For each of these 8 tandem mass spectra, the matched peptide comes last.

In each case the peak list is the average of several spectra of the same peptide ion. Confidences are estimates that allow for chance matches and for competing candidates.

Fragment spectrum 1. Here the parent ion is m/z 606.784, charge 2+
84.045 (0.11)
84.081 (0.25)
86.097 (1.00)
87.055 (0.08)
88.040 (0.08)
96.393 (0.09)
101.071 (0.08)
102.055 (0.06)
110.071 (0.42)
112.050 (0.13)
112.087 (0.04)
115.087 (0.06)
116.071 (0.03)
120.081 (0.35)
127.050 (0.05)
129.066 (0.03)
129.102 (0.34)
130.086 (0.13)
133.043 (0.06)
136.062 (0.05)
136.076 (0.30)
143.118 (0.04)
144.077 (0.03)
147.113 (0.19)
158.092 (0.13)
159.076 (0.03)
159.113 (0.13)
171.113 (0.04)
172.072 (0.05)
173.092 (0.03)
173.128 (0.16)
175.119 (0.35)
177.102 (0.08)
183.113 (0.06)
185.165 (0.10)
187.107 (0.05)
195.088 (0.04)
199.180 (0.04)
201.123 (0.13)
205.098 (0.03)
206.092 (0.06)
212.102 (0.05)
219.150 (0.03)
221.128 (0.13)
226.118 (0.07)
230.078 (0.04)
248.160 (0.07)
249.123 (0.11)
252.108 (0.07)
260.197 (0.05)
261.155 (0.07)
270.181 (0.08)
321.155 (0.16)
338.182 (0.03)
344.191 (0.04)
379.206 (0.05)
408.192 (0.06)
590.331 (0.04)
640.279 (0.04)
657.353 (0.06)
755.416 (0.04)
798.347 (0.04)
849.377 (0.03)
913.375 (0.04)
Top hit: ISVDSATMM[Oxidation]NK (prob. 85%) or ISVDSATM[Oxidation]MNK (prob. 10%)
Calculated monoisotopic mass: 1211.5526 Da
Fragment assignments, taking the likeliest candidate:
ion	m/z
immonium K-17	84.08
immonium L/I	86.10
immonium N	87.06
immonium D	88.04
y(1)-18	129.10
y(1)-17	130.09
y(1)	147.11
a(2)	173.13
b(2)-18	183.11
b(2)	201.12
y(2)	261.16
y(3)-64	344.19
y(3)	408.19
y(5)	640.28
y(7)	798.35
y(8)-64	849.38
y(8)	913.38

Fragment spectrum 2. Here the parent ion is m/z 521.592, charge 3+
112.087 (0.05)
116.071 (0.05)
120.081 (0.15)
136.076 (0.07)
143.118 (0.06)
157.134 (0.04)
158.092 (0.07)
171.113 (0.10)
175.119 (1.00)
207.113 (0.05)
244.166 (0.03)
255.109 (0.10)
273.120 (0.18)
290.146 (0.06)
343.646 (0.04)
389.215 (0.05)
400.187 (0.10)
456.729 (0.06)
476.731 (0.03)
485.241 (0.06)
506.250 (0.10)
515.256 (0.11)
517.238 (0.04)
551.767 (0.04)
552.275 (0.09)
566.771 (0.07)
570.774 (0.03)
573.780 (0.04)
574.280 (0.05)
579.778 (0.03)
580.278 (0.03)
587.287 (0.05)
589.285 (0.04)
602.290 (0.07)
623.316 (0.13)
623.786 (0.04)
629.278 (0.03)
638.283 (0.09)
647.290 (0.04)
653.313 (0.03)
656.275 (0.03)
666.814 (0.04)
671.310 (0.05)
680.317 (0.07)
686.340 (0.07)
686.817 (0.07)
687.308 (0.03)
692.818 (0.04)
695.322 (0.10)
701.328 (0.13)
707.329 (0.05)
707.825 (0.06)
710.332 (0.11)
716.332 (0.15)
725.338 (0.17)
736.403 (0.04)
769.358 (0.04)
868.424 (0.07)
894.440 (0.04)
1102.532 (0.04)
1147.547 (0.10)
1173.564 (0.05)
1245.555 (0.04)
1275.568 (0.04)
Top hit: IGSFEAALLAYVDR with a potassium ion in place of a proton (+37.956 Da); the site is not settled (prob. 99%)
Fragment assignments:
ion	m/z
immonium R-17	112.09
immonium F	120.08
immonium Y	136.08
a(2)	143.12
y(1)-17	158.09
b(2)	171.11
y(1)	175.12
y(2)-17	273.12
y(2)	290.15
y(3)	389.22
y(4)	552.28
y(10)-18^2	570.77
y(10)^2	579.78
y(10)^2+i	580.28
y(5)	623.32
y(11)^2	653.31
y(13)-18^2	716.33
y(13)^2	725.34
y(6)	736.40

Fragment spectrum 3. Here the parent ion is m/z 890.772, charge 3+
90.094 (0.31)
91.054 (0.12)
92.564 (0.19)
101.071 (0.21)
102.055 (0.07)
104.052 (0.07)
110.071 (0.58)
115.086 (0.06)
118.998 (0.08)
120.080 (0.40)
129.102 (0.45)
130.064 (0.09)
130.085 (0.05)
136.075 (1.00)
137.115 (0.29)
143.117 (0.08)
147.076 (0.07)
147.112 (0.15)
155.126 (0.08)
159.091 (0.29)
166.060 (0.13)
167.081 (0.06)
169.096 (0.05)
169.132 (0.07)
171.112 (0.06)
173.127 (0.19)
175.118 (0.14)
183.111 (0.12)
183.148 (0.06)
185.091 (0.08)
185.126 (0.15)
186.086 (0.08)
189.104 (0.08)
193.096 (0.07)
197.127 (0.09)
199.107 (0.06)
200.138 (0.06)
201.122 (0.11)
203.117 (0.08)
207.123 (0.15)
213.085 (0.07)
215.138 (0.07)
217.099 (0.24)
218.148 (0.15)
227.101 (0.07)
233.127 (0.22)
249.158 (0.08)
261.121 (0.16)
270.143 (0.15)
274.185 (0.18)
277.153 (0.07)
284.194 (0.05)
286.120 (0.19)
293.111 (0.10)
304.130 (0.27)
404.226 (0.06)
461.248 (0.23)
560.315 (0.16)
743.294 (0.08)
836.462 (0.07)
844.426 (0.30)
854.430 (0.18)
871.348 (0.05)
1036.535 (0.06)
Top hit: ICSIPHPSYHEEQLAEYIVGWAK (prob. 90%)
Calculated monoisotopic mass: 2669.2948 Da
Fragment assignments:
ion	m/z
immonium Q	101.07
immonium E	102.06
immonium H	110.07
y(1)-18	129.10
y(1)-17	130.09
immonium Y	136.08
y(1)	147.11
immonium W	159.09
int(PS-18)	167.08
int(PS)	185.09
int(LA)	185.13
a(2)	189.10
y(2)-18	200.14
y(2)-17	201.12
b(2)	217.10
y(2)	218.15
int(YI-28)	249.16
int(YI)	277.15
b(3)-18	286.12
int(EY)	293.11
b(3)	304.13
y(3)	404.23
y(4)	461.25
y(5)	560.32
int(PSYHEE)	743.29
y(7)	836.46
y(9)	1036.54

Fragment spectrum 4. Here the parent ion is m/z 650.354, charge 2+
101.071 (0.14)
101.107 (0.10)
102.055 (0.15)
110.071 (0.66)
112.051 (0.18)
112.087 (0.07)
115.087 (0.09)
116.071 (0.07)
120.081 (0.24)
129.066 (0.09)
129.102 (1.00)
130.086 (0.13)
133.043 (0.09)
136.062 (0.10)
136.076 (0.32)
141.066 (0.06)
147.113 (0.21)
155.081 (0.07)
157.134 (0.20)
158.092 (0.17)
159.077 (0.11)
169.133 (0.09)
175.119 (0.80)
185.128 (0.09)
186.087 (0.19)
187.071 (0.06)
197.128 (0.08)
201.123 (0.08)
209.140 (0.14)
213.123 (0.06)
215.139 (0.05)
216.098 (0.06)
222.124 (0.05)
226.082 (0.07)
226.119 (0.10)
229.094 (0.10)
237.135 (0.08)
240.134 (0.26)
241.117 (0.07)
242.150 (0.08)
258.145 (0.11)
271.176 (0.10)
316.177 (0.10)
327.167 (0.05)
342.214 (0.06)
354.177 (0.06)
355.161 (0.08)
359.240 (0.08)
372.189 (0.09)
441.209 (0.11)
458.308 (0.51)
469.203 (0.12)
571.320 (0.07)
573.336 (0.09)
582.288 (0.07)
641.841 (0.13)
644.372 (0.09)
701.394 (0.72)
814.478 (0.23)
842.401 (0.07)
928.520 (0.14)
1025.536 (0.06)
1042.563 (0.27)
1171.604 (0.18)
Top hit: KENNLGADVALR (prob. 99%)
Calculated monoisotopic mass: 1298.6943 Da
Fragment assignments:
ion	m/z
int(GA-28)	101.07
a(1)	101.11
immonium E	102.06
immonium R-17	112.09
int(GA)	129.07
int(AL-28)	157.13
y(1)-17	158.09
int(AD-28)	159.08
y(1)	175.12
int(AL)	185.13
int(AD)	187.07
int(NN)	229.09
b(2)-18	240.13
b(2)-17	241.12
int(LGA)	242.15
b(2)	258.15
y(2)-17	271.18
y(3)-17	342.21
b(3)-18	354.18
b(3)-17	355.16
y(3)	359.24
b(3)	372.19
y(4)	458.31
b(4)-17	469.20
y(5)	573.34
b(5)-17	582.29
precursor-17^2	641.84
y(6)	644.37
y(7)	701.39
y(8)	814.48
b(8)	842.40
y(9)	928.52
y(10)-17	1025.54
y(10)	1042.56
y(11)	1171.60

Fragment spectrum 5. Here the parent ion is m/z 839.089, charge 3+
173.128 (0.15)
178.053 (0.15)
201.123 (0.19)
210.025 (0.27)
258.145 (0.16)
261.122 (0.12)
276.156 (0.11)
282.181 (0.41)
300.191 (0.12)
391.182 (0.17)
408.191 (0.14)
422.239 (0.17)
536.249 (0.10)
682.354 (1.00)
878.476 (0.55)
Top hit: ISVVGM[Oxidation]YRNEETLEPVPYFQK (prob. 90%)
Calculated monoisotopic mass: 2514.2465 Da
Fragment assignments:
ion	m/z
a(2)	173.13
b(2)	201.12
y(2)-17	258.15
int(PY)	261.12
b(3)-18	282.18
b(3)	300.19
int(PYF)	408.19
y(3)	422.24
int(PYFQ)	536.25
y(5)	682.35
y(7)	878.48

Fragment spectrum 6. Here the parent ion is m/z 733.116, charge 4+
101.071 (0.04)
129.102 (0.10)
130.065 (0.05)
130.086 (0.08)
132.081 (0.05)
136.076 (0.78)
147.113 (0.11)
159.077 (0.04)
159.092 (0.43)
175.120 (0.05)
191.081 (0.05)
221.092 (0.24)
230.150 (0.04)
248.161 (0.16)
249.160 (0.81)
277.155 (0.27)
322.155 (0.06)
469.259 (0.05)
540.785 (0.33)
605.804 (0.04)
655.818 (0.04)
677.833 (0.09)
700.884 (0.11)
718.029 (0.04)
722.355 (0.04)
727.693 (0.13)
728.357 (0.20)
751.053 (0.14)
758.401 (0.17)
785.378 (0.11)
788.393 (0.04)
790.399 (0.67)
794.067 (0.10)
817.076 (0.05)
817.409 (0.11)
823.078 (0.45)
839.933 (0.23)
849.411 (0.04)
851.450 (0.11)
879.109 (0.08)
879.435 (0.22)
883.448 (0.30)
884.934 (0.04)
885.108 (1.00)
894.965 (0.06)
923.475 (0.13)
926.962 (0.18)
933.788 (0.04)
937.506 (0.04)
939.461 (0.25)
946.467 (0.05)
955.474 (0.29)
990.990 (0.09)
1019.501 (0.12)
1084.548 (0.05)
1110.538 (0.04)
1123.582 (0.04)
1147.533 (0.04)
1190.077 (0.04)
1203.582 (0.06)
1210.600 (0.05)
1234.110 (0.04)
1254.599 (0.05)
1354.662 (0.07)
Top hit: IYWSEVRINAQNTGSSGEYREQITK (prob. 99%)
Calculated monoisotopic mass: 2928.4366 Da
Fragment assignments:
ion	m/z
immonium Q	101.07
y(1)-18	129.10
y(1)-17	130.09
immonium Y	136.08
y(1)	147.11
int(TG)	159.08
immonium W	159.09
y(2)-18	230.15
y(2)	248.16
a(2)	249.16
b(2)	277.16
y(7)^2	469.26
y(10)^2	605.80
y(12)^2	677.83
y(19)^3	718.03
y(13)^2	728.36
y(20)^3	751.05
y(14)^2	785.38
b(13)^2	788.39
y(21)^3	794.07
y(22)^3	823.08
y(15)^2	849.41
y(16)^2	884.93
y(23)^3	885.11
y(7)	937.51
y(24)^3	939.46
y(9)	1123.58
y(10)	1210.60
y(22)^2	1234.11
y(12)	1354.66

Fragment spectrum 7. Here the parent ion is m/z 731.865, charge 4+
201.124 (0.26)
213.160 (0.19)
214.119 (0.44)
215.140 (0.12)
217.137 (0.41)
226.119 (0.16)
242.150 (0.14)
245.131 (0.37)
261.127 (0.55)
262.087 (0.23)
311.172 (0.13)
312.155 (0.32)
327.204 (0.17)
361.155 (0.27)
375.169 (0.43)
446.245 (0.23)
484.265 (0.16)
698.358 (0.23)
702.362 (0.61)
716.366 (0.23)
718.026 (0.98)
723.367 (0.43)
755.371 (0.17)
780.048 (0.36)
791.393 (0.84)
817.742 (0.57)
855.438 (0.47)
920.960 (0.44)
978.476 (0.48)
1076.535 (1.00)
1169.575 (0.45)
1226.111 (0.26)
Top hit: IM[Oxidation]NVLGEPVDMKGEIGEEERWAIHR (prob. 90%)
Calculated monoisotopic mass: 2923.4320 Da
Fragment assignments:
ion	m/z
int(VL)	213.16
int(NV)	214.12
b(2)	261.13
int(M[Oxidation]N)	262.09
b(3)-64	311.17
int(PVD)	312.16
int(NVL)	327.20
int(M[Oxidation]NV)	361.16
b(3)	375.17
y(7)^2	484.27
y(11)^2	698.36
y(18)^3	718.03
b(7)-18	755.37
y(20)^3	780.05
y(13)^2	791.39
y(21)^3	817.74
y(14)^2	855.44
y(15)^2	920.96
y(16)^2	978.48
y(18)^2	1076.54
y(20)^2	1169.58
y(21)^2	1226.11

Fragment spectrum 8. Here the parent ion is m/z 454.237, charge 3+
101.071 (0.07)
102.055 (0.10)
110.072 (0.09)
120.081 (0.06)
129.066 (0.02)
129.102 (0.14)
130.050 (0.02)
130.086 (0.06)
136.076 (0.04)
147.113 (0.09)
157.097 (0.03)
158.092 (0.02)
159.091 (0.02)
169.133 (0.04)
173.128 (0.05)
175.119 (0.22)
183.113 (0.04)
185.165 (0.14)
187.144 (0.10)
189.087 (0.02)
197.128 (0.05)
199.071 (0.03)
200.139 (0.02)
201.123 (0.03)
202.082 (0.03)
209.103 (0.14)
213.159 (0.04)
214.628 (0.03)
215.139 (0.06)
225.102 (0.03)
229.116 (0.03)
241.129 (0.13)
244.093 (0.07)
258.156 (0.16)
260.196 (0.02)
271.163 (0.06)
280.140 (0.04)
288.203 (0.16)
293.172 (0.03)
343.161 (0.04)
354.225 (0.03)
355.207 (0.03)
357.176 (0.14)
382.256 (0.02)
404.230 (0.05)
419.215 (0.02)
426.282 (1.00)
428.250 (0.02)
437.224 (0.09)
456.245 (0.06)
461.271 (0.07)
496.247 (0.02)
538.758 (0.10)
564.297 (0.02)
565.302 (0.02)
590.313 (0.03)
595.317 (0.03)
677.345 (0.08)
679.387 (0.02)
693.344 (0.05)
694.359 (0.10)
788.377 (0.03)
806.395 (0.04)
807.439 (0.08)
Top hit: IDQVVESESNLK (prob. 90%)
Calculated monoisotopic mass: 1359.6882 Da
Fragment assignments:
ion	m/z
immonium Q	101.07
immonium E	102.06
y(1)-18	129.10
y(1)-17	130.09
y(1)	147.11
a(2)	201.12
b(2)	229.12
y(2)	260.20
b(3)	357.18
a(4)	428.25
b(4)	456.25
y(4)	461.27
y(5)	590.31
y(6)	677.35
y(7)-18	788.38
y(7)	806.40

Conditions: Sample organism: Escherichia coli. Precursors were fragmented using HCD.